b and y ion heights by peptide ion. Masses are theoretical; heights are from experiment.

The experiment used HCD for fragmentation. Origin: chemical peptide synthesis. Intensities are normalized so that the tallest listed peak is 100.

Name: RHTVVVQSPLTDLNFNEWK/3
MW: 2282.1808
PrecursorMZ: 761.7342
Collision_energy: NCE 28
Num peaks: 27
147.113 21 y1
297.180 16 b5(2+)
333.192 17 y2
346.714 10 b6(2+)
410.743 47 b7(2+)
454.259 40 b8(2+)
494.283 32 b4
502.785 17 b9(2+)
559.327 18 b10(2+)
576.278 6 y4
593.352 61 b5
667.365 36 b12(2+)
688.846 71 y11(2+)
692.420 61 b6
723.346 45 y5
732.362 25 y12(2+)
820.479 53 b7
837.389 46 y6
907.511 100 b8
950.473 31 y7
976.005 8 b17(2+)
1065.500 39 y8
1117.648 7 b10
1166.548 66 y9
1279.632 16 y10
1376.684 49 y11
1463.717 17 y12

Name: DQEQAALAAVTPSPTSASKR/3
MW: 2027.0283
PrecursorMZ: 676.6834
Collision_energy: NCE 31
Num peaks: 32
175.119 7 y1
244.093 51 b2
325.185 3 y6(2+)
373.135 18 b3
373.711 17 y7(2+)
390.246 1 y3
417.227 6 y8(2+)
465.754 46 y9(2+)
501.194 7 b4
516.278 33 y10(2+)
548.315 2 y5
565.812 4 y11(2+)
572.231 10 b5
601.330 13 y12(2+)
636.849 21 y13(2+)
643.268 7 b6
693.391 14 y14(2+)
728.910 21 y15(2+)
746.416 19 y7
756.352 8 b7
764.428 24 y16(2+)
827.389 8 b8
828.457 16 y17(2+)
833.448 11 y8
892.979 27 y18(2+)
898.427 14 b9
930.500 100 y9
997.495 2 b10
1031.548 37 y10
1130.616 14 y11
1201.654 10 y12
1272.691 7 y13

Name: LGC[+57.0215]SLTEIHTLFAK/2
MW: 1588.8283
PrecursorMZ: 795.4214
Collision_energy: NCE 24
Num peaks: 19
147.113 64 y1
218.150 31 y2
331.143 22 b3
365.218 40 y3
418.175 13 b4
478.302 17 y4
579.350 22 y5
630.353 22 y11(2+)
710.369 58 y12(2+)
716.409 38 y6
738.879 38 y13(2+)
829.493 32 y7
958.536 30 y8
1011.493 24 b9
1059.583 100 y9
1172.667 44 y10
1225.625 28 b11
1259.699 44 y11
1372.693 32 b12

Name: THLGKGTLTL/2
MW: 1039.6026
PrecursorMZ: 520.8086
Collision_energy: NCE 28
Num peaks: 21
132.102 6 y1
233.150 34 y2
239.114 100 b2
345.213 1 y7(2+)
346.234 1 y3
348.195 2 b7(2+)
352.198 33 b3
404.737 10 b8(2+)
409.219 2 b4
447.281 1 y4
455.261 25 b9(2+)
470.285 40 y9(2+)
504.303 2 y5
537.314 4 b5
594.336 2 b6
632.398 3 y6
689.419 41 y7
695.383 6 b7
802.503 79 y8
808.468 20 b8
909.515 5 b9

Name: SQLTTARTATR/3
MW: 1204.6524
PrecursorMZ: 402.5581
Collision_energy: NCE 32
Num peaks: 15
175.119 14 y1
216.098 23 b2
276.167 2 y2
302.680 1 y5(2+)
329.182 1 b3
338.198 4 y6(2+)
347.204 2 y3
379.711 2 b7(2+)
388.722 13 y7(2+)
430.235 4 b8(2+)
439.246 49 y8(2+)
448.251 8 y4
495.788 100 y9(2+)
559.817 6 y10(2+)
675.390 1 y6

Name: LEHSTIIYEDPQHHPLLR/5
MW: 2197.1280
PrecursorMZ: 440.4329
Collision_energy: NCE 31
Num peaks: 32
175.119 13 y1
243.134 3 b2
249.674 21 y4(2+)
284.640 2 b5(2+)
288.203 8 y2
318.203 7 y5(2+)
333.195 27 y8(3+)
371.537 4 y9(3+)
380.193 14 b3
386.732 19 y6(2+)
401.287 10 y3
414.551 2 y10(3+)
450.762 6 y7(2+)
467.225 6 b4
468.905 14 y11(3+)
498.340 68 y4
499.288 100 y8(2+)
506.600 4 y12(3+)
556.802 35 y9(2+)
568.273 26 b5
601.290 1 b10(2+)
621.323 35 y10(2+)
635.399 29 y5
681.357 26 b6
702.855 43 y11(2+)
759.397 3 y12(2+)
772.458 20 y6
794.441 9 b7
900.516 2 y7
957.504 2 b8
997.569 3 y8
1112.596 2 y9

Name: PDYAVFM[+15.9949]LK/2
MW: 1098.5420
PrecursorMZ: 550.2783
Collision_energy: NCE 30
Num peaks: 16
147.113 8 y1
213.087 100 b2
260.197 10 y2
376.150 34 b3
407.232 15 y3
444.238 1 y7(2+)
447.187 22 b4
546.256 8 b5
554.301 42 y4
653.369 42 y5
693.324 5 b6
724.406 47 y6
840.360 3 b7
887.470 60 y7
953.444 1 b8
1002.496 59 y8

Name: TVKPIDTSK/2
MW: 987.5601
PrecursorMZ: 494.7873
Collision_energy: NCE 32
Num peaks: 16
147.113 21 y1
201.123 14 b2
234.145 7 y2
329.218 1 b3
330.682 4 y6(2+)
335.193 17 y3
394.729 34 y7(2+)
426.271 1 b4
444.263 2 y8(2+)
450.219 11 y4
563.304 5 y5
654.382 3 b6
660.356 100 y6
755.430 1 b7
788.451 35 y7
842.462 1 b8

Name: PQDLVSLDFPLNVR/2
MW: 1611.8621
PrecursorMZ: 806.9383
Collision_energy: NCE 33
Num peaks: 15
175.119 25 y1
226.119 58 b2
341.146 100 b3
454.230 58 b4
553.298 18 b5
598.367 26 y5
745.436 66 y6
860.462 36 y7
868.441 9 b8
973.547 25 y8
1015.509 6 b9
1060.579 85 y9
1159.647 34 y10
1272.731 8 y11
1387.758 30 y12

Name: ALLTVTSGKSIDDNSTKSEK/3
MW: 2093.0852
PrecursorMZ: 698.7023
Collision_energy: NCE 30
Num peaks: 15
147.113 26 y1
185.128 41 b2
298.213 12 b3
363.187 8 y3
399.260 8 b4
704.849 14 y13(2+)
748.365 29 y14(2+)
793.405 8 y7
798.889 74 y15(2+)
848.423 44 y16(2+)
898.947 100 y17(2+)
908.432 14 y8
955.489 60 y18(2+)
1023.459 10 y9
1223.575 15 y11

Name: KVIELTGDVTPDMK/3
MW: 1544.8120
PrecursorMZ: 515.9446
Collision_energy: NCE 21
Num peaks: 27
147.113 5 y1
228.171 3 b2
245.620 9 y4(2+)
278.153 20 y2
296.144 11 y5(2+)
341.255 14 b3
342.718 14 b6(2+)
345.678 13 y6(2+)
403.192 3 y7(2+)
428.742 13 b8(2+)
431.702 4 y8(2+)
470.297 14 b4
478.277 8 b9(2+)
482.226 4 y9(2+)
490.233 75 y4
528.800 20 b10(2+)
583.381 45 b5
591.281 100 y5
659.832 3 y12(2+)
684.429 22 b6
690.349 31 y6
741.451 9 b7
805.376 16 y7
856.477 63 b8
862.398 33 y8
955.546 24 b9
963.445 4 y9

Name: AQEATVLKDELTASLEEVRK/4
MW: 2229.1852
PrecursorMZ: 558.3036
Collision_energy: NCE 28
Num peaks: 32
147.113 2 y1
200.103 29 b2
266.166 1 y4(2+)
329.146 4 b3
330.687 2 y5(2+)
387.229 3 y6(2+)
402.282 3 y3
430.745 6 y7(2+)
466.264 5 y8(2+)
506.611 2 y13(3+)
516.788 6 y9(2+)
531.325 6 y4
544.305 7 y14(3+)
573.330 4 y10(2+)
577.328 6 y15(3+)
611.011 12 y16(3+)
634.690 28 y17(3+)
637.851 2 y11(2+)
660.367 17 y5
677.704 100 y18(3+)
695.365 9 y12(2+)
695.367 9 b19(3+)
713.383 1 b7
720.390 9 y19(3+)
759.412 8 y13(2+)
773.452 4 y6
815.954 7 y14(2+)
860.484 7 y7
865.488 3 y15(2+)
916.012 2 y16(2+)
931.521 3 y8
1032.568 2 y9